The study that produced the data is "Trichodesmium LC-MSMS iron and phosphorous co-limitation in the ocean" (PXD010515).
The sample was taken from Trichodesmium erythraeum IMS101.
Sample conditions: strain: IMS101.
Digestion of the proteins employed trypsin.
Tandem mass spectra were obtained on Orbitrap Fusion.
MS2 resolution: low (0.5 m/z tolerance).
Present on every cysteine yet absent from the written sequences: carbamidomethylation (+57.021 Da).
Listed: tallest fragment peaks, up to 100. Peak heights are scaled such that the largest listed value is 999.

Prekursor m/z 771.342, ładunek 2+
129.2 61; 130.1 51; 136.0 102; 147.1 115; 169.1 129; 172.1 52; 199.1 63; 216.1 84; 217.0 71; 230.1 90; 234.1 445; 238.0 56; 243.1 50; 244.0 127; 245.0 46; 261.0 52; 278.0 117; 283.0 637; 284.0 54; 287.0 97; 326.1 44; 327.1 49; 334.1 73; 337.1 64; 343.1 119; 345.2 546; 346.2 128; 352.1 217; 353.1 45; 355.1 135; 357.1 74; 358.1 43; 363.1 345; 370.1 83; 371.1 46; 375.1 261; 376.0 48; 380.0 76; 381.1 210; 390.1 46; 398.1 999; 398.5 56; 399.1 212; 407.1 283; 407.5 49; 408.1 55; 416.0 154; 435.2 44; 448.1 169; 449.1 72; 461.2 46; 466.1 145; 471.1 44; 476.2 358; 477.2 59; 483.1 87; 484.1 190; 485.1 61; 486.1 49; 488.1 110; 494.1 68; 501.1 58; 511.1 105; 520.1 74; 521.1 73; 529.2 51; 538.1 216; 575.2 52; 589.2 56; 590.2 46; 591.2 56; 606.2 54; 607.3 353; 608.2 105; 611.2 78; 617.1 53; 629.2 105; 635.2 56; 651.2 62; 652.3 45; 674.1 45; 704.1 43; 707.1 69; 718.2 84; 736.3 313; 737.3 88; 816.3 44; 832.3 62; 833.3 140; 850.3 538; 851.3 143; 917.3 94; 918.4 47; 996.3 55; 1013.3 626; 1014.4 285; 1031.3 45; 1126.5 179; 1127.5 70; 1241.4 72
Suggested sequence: EGNDLYNEMIESK (confidence 0.99)
PTMs: none | Matched intensity: 53% | Bonds covered: 10 of 12 | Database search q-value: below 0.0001 | Measured neutral mass: 1540.669 Da
Ion assignments: 136.0 is immonium Y, 147.1 is y1+, 169.1 is b2-H2O+, 216.1 is y2-H2O+, 234.1 is y2+, 283.0 is b3-H2O+, 363.1 is y3+, 398.1 is b4-H2O+, 416.0 is b4+, 476.2 is y4+, 477.2 is y4+ isotope, 501.1 is a5+, 511.1 is b5-H2O+, 529.2 is b5+, 589.2 is y5-H2O+, 607.3 is y5+, 608.2 is y5+ isotope, 674.1 is b6-H2O+, 718.2 is y6-H2O+, 736.3 is y6+, 737.3 is y6+ isotope, 832.3 is y7-H2O+, 833.3 is y7-NH3+, 850.3 is y7+, 851.3 is y7+ isotope, 917.3 is b8-H2O+, 996.3 is y8-NH3+, 1013.3 is y8+, 1014.4 is y8+ isotope, 1126.5 is y9+, 1127.5 is y9+ isotope, 1241.4 is y10+